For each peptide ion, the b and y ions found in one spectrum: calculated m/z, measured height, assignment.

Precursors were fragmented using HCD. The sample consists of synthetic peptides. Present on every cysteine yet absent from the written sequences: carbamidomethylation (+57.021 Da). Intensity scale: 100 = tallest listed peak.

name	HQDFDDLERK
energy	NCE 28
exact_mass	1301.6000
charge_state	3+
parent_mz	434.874
# m/z (Th)	rel_int	Annotation
147.113	5	y1
152.111	16	y2^2+
216.632	2	y3^2+
264.614	2	b4^2+
266.125	35	b2
273.174	80	y4^2+
303.214	27	y2
322.127	3	b5^2+
330.687	63	y5^2+
381.152	69	b3
388.201	11	y6^2+
432.257	100	y3
461.735	20	y7^2+
519.249	14	y8^2+
528.220	46	b4
545.341	50	y4
578.755	8	b9^2+
583.278	14	y9^2+
643.247	52	b5
660.367	53	y5
758.274	78	b6
775.394	25	y6
871.358	5	b7
922.463	5	y7
1000.401	2	b8

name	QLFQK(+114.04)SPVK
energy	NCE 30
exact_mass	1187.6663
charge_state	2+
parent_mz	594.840
# m/z (Th)	rel_int	Annotation
147.113	84	y1
242.150	37	b2
343.234	32	y3
389.218	13	b3
430.266	48	y4
474.269	19	y7^2+
672.404	69	y5
800.462	37	y6
846.447	17	b6
947.531	100	y7
1060.615	13	y8

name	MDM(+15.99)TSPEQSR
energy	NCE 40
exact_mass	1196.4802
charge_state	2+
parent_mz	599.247
# m/z (Th)	rel_int	Annotation
175.119	11	y1
247.075	19	b2
262.151	9	y2
308.656	12	y5^2+
390.210	18	y3
394.110	11	b3
519.252	7	y4
616.305	100	y5
703.337	50	y6
804.385	46	y7
951.420	3	y8
1066.447	3	y9

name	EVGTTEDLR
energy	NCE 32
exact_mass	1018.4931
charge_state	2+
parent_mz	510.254
# m/z (Th)	rel_int	Annotation
175.119	7	y1
229.118	6	b2
288.203	67	y2
317.164	7	y5^2+
387.187	9	b4
403.230	15	y3
532.273	25	y4
633.320	59	y5
734.368	15	y6
791.389	100	y7